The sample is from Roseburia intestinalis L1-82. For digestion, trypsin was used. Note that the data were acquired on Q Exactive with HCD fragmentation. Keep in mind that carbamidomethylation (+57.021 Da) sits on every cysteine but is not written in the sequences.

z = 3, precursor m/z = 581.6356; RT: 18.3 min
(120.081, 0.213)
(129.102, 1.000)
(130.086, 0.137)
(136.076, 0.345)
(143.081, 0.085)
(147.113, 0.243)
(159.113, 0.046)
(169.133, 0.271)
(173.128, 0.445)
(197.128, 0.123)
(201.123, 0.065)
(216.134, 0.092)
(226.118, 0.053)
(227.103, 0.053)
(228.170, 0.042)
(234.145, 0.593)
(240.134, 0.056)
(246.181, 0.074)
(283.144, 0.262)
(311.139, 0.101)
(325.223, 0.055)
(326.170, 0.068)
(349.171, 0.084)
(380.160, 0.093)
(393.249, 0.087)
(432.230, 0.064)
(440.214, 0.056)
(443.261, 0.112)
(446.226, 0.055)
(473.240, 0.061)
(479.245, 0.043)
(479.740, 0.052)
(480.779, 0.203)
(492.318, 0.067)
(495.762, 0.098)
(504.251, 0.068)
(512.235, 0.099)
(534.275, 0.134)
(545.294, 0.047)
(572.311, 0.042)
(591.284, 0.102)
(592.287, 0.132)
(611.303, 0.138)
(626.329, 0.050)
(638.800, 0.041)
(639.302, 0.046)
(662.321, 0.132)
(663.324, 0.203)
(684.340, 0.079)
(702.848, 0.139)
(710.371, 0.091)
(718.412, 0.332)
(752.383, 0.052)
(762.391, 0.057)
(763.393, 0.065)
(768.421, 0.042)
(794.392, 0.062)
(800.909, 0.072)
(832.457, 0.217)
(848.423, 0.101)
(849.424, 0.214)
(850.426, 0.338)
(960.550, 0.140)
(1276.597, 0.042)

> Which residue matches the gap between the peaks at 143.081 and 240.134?
gap=97.053; residue=proline (P); residue mass=97.053

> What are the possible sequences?
  AAPVKWDQHVVYDSK: very strong, 99%

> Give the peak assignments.
129.102 y1-18; 234.145 y2; 136.076 immonium Y; 147.113 y1; 702.848 y11^2; 611.303 y5; 130.086 y1-17; 534.275 y13^3; 512.235 y4; 216.134 y2-18; 710.371 y6; 143.081 b2; 349.171 y3; 800.909 y13^2; 240.134 b3; 325.223 int(PVK); 752.383 y12^2; 626.329 int(PVKWD); 639.302 y10^2 13C; 479.245 y8-18^2; 1276.597 y10; 638.800 y10^2